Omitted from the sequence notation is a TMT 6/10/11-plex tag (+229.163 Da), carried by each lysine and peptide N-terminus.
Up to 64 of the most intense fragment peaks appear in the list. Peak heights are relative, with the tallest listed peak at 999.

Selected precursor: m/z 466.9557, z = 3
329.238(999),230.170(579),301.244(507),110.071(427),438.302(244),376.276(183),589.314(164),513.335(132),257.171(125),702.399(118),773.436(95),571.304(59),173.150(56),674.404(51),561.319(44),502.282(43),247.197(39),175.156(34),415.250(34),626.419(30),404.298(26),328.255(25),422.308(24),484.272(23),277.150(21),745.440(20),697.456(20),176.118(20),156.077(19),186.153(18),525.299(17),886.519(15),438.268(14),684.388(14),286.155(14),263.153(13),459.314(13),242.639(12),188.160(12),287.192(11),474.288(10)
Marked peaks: y1 +K = 376.276, y2 +H = 513.335, y2^2 = 257.171, y3 +L = 626.419, y4 +A = 697.456, b1 +G = 287.192, b2 +Q = 415.250, b3 +S = 502.282, b4 +S = 589.314, b5 +L = 702.399, b6 +A = 773.436, b7 +L = 886.519, b3-18 = 484.272, b4-18 = 571.304, b5-18 = 684.388, a3 = 474.288, a4 = 561.319, a5 = 674.404, a6 = 745.440, imm H = 110.071, cleaved tag = 230.170
Assignment: GQSSLALHK 99%
Mods: only the fixed ones | Formula: C56[13C]8H109N15[15N]2O17 | Theoretical neutral mass: 1397.8396 Da | Precursor mass error: +4.0 ppm | Explained intensity: 51% | Bonds covered: 8 of 8 | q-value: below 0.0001 | Protein match: Ras-related protein Ral-B (RALB, P11234) | Residues: 8-16 | Observed mass: 1397.845 Da | Order not shown by the fragments: none

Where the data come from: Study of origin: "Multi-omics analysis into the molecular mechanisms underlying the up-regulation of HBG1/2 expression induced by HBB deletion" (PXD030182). Sample origin: Homo sapiens. Sample details: strain: HUDEP2; material: cells; mixed conditions: wild type and HBB knockout. Proteins were digested with trypsin. Fragmentation: HCD; instrument: LTQ Orbitrap.